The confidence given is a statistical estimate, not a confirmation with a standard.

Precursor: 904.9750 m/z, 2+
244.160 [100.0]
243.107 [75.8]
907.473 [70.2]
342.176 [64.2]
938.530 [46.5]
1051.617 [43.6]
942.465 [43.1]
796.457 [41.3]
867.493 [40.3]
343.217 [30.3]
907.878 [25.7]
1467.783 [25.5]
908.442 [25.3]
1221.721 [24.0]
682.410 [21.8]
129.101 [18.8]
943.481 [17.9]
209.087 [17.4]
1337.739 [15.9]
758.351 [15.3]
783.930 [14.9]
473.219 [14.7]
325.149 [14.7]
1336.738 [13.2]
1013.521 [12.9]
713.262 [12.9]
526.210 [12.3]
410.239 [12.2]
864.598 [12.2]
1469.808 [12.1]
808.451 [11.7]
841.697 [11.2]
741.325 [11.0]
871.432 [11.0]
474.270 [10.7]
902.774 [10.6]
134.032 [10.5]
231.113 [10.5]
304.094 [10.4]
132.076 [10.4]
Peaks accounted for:
682.410: y6
796.457: y7 +N
867.493: y8 +A
938.530: y9 +A
1051.617: y10 +L
1221.721: y12 +GL
1336.738: y13 +D
1467.783: y14 +M
783.930: y15^2 +V
243.107: b2 +NQ
342.176: b3 +V
473.219: b4 +M
758.351: b7 +DGL
871.432: b8 +L
942.465: b9 +A
1013.521: b10 +A
129.101: y1-H2O
325.149: b3-NH3
741.325: b7-NH3
304.094: int MDG
1337.739: y13 M+1
Best match: NQVMDGLLAANPIEVPK (confidence 99%)
Formula: C79H133N21O25S
Calculated mass: 1807.9502 Da
Mass error: -8.2 ppm
Backbone bonds with an ion: 9 of 16
Measured neutral mass: 1807.935 Da
Order not fixed by the main ion series: N1-Q2, G6-L7, P12-K17

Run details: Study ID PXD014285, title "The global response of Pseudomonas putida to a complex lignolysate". This sample is of Pseudomonas putida KT2440 origin. Experimental condition: strain: KT2440; material: cell pellet; time: 10 hours. Protease: trypsin. The instrument was 6550 iFunnel Q-TOF LC/MS.